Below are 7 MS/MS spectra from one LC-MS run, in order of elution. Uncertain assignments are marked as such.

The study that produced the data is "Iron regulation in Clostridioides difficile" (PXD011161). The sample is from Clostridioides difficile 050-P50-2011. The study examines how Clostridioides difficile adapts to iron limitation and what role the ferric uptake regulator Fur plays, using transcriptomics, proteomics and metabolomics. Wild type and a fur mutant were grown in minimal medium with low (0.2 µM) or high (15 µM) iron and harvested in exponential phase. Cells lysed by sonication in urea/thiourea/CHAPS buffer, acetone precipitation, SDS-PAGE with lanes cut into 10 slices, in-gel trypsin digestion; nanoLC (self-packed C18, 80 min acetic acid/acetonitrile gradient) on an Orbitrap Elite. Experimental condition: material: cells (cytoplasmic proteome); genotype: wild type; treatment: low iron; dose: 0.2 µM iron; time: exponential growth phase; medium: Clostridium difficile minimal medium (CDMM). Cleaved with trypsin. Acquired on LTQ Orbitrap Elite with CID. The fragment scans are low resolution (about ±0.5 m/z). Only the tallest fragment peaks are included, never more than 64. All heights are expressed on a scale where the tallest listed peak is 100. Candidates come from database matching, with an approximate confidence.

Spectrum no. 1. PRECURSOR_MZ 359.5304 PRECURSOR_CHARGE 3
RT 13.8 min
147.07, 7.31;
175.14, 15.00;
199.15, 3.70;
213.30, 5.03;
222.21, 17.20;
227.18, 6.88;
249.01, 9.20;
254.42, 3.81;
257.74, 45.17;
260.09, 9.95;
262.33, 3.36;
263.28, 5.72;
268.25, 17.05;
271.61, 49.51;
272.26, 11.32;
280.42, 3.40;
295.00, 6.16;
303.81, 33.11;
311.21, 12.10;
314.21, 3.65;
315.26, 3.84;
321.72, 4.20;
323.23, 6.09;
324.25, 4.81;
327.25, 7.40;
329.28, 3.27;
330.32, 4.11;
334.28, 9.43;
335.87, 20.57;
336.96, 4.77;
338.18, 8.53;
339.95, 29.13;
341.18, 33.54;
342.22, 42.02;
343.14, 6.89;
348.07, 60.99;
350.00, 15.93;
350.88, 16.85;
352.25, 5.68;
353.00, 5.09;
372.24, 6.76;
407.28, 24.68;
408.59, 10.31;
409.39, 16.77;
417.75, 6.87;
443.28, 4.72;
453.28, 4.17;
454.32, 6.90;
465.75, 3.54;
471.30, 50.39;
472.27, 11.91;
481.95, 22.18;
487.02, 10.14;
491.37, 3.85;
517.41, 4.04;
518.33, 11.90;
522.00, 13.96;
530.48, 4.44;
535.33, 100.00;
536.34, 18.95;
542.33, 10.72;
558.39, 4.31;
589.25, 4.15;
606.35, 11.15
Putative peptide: NKEVAQM[+15.9949]IK
Assignment confidence: 99%
PTMs: oxidation on M7
Monoisotopic mass: 1075.5696 Da
Bond coverage: 7 of 8
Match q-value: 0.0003
Annotated peaks:
147.07 y1
260.09 y2
268.25 y4(2+)
271.61 b5(2+)
303.81 y5(2+)
335.87 b6(2+)
372.24 b3
407.28 y3
471.30 b4
472.27 b4 13C
481.95 y8(2+)
535.33 y4
536.34 y4 13C
542.33 b5
606.35 y5

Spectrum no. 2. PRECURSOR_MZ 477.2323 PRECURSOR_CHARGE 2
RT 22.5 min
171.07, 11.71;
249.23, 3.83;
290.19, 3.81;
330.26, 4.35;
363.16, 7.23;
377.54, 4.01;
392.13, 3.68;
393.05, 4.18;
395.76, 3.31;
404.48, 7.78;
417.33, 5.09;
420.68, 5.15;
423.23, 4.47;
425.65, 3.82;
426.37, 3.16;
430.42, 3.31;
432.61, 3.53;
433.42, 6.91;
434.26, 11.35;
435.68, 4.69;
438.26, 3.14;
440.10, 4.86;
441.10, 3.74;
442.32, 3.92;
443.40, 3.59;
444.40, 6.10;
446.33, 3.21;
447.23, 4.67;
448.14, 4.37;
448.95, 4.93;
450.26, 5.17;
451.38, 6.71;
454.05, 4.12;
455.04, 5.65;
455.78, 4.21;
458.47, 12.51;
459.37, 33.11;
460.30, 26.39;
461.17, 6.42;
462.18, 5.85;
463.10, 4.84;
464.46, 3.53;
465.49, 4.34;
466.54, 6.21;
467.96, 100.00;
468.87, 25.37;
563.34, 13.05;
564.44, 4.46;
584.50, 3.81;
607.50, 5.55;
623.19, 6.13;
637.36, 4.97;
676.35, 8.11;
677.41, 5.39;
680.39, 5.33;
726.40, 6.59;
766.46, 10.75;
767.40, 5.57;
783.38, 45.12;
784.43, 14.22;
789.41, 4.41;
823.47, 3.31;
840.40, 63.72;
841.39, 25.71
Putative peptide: IGGYETGEK
Assignment confidence: 98%
PTMs: none
Monoisotopic mass: 952.4502 Da
Bond coverage: 5 of 8
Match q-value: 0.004
Annotated peaks:
171.07 b2
434.26 y4
467.96 precursor-18(2+)
563.34 y5
564.44 y5 13C
726.40 y6
783.38 y7
784.43 y7 13C
789.41 b8-18
840.40 y8
841.39 y8 13C

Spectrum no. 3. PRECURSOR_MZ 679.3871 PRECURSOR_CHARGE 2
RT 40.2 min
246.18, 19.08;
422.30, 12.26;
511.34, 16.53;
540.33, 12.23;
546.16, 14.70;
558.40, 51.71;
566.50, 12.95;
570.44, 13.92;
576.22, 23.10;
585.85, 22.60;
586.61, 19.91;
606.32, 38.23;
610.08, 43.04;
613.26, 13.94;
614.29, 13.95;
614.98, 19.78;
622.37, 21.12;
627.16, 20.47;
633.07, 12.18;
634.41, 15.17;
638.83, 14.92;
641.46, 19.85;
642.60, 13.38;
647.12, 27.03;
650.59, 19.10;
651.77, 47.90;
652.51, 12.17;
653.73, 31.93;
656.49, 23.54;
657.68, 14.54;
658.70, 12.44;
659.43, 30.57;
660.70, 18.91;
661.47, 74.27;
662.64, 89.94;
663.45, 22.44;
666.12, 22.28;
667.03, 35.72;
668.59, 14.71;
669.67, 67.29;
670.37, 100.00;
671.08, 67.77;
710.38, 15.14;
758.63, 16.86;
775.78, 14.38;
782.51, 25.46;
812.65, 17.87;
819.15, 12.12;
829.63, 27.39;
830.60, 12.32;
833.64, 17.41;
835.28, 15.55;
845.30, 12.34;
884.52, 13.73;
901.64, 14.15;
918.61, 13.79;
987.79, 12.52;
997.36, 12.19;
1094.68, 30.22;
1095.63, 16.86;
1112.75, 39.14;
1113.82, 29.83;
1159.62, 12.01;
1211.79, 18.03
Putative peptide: EIGASAAVLKGDVK
Assignment confidence: 99%
PTMs: none
Monoisotopic mass: 1356.7613 Da
Bond coverage: 9 of 13
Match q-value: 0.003
Annotated peaks:
246.18 y2
511.34 b6-18
546.16 y5
558.40 y12(2+)
614.98 y13(2+)
641.46 y6-18
659.43 y6
670.37 precursor-18(2+)
758.63 y7
812.65 b9 or y8-17
829.63 y8
830.60 y8 13C
987.79 y10
1094.68 b12-18
1112.75 b12
1113.82 b12 13C
1211.79 b13

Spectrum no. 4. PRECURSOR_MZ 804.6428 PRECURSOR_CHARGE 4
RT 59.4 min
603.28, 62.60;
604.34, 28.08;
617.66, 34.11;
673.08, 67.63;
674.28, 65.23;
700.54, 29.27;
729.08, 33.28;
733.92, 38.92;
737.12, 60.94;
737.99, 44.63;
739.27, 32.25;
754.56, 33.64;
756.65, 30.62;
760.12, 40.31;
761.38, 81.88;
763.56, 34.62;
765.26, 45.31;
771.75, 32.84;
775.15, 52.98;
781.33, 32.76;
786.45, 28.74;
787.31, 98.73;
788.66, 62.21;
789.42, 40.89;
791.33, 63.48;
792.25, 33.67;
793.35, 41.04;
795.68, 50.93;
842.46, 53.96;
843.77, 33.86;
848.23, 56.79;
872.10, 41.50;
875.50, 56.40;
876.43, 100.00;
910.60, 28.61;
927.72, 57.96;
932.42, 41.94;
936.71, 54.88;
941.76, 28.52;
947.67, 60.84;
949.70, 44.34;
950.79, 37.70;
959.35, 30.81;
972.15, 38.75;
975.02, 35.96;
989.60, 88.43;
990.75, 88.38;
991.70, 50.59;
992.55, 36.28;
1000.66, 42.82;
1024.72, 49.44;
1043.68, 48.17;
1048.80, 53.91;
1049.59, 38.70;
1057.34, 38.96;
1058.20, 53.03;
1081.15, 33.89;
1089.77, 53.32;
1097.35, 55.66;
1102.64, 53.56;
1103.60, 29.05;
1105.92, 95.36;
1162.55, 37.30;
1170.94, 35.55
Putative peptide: IIDKENYLLNQENNTLDM[+15.9949]YNSANIQTK
Assignment confidence: 90%
PTMs: oxidation on M18
Monoisotopic mass: 3214.5452 Da
Bond coverage: 10 of 26
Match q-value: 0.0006
Annotated peaks:
603.28 y5
604.34 y5 13C
761.38 y7
872.10 y15(2+)
875.50 y8
876.43 b7
936.71 y16(2+)
989.60 b8
1000.66 y17(2+)
1089.77 b18(2+)
1102.64 b9
1103.60 b9 13C
1170.94 b19(2+) or y20(2+)

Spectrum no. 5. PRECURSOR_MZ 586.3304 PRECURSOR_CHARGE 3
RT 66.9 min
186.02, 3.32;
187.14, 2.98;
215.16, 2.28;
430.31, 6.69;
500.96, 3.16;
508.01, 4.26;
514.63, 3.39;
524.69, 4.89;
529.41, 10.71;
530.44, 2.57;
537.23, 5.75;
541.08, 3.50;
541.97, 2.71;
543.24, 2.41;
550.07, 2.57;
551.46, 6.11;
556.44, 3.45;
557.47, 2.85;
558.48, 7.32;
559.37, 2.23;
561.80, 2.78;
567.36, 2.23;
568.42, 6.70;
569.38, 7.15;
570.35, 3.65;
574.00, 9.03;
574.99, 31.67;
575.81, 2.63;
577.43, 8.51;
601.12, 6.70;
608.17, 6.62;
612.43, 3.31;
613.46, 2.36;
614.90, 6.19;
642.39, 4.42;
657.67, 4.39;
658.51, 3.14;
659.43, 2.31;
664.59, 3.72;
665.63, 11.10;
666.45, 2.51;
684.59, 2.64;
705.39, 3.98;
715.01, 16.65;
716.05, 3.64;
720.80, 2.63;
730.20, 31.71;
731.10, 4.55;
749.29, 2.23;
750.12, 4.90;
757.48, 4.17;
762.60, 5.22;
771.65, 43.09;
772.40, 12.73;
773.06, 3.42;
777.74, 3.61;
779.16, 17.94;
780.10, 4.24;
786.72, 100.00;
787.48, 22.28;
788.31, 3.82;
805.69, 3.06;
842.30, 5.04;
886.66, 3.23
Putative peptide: GQLEDLSKEDIVGIIK
Assignment confidence: 99%
PTMs: none
Monoisotopic mass: 1755.9618 Da
Bond coverage: 9 of 15
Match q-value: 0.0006
Annotated peaks:
186.02 b2
430.31 y4
529.41 y5
530.44 y5 13C
543.24 b5
642.39 y6
665.63 y12(2+)
730.20 y13(2+)
757.48 y7
786.72 y14(2+)
886.66 y8

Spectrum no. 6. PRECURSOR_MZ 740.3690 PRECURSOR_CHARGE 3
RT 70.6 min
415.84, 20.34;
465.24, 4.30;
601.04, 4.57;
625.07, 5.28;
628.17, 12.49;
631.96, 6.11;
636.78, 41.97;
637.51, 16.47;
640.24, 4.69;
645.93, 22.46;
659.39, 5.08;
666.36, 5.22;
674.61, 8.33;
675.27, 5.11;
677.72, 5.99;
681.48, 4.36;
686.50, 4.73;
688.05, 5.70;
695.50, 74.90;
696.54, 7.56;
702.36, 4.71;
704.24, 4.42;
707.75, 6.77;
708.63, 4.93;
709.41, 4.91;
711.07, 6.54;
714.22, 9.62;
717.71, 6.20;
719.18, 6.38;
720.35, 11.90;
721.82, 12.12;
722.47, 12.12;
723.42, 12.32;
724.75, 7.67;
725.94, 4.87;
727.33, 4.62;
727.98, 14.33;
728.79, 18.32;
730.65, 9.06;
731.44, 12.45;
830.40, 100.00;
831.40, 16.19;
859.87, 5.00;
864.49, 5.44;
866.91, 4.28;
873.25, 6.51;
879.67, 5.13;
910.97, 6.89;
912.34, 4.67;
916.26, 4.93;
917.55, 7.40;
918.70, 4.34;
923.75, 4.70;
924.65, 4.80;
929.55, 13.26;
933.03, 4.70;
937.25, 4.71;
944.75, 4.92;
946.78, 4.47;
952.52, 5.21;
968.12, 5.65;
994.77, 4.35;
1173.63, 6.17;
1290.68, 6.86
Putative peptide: SVSIFNNNIDSVVPSDLNER
Assignment confidence: 60%
Other contenders: something else - 40%
Annotated peaks:
415.84 y7(2+)
636.78 b12-18(2+)
645.93 b12(2+)
695.50 b13(2+)
720.35 y13-18(2+)
830.40 y7
831.40 y7 13C
929.55 y8
1290.68 b12

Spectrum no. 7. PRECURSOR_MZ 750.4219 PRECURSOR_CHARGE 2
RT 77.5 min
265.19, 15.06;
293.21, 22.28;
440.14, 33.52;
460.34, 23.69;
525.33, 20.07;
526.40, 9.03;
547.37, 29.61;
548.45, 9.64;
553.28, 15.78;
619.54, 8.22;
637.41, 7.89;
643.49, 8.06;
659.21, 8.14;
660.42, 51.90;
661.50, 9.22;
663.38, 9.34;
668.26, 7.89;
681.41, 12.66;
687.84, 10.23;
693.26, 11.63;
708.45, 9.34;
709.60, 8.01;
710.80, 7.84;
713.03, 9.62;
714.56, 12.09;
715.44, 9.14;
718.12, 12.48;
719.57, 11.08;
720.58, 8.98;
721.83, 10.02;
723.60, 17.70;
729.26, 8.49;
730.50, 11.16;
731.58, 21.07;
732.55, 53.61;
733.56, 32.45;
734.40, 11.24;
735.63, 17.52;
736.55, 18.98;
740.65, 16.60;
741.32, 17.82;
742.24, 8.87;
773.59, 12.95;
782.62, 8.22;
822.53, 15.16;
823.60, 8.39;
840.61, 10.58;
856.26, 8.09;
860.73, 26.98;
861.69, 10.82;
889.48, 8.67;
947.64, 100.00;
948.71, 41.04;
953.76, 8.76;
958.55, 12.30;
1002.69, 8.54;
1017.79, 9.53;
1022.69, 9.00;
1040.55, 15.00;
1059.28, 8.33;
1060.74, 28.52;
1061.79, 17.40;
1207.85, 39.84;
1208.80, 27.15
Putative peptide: YEFISSIISSIIK
Assignment confidence: 99%
PTMs: none
Monoisotopic mass: 1498.8283 Da
Bond coverage: 7 of 12
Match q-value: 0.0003
Annotated peaks:
265.19 a2
293.21 b2
440.14 b3
460.34 y4
525.33 a4
547.37 y5
548.45 y5 13C
553.28 b4
660.42 y6
661.50 y6 13C
741.32 precursor-18(2+)
773.59 y7
822.53 b7-18
823.60 b7-18 13C
947.64 y9
948.71 y9 13C
1040.55 b9
1060.74 y10
1061.79 y10 13C
1207.85 y11
1208.80 y11 13C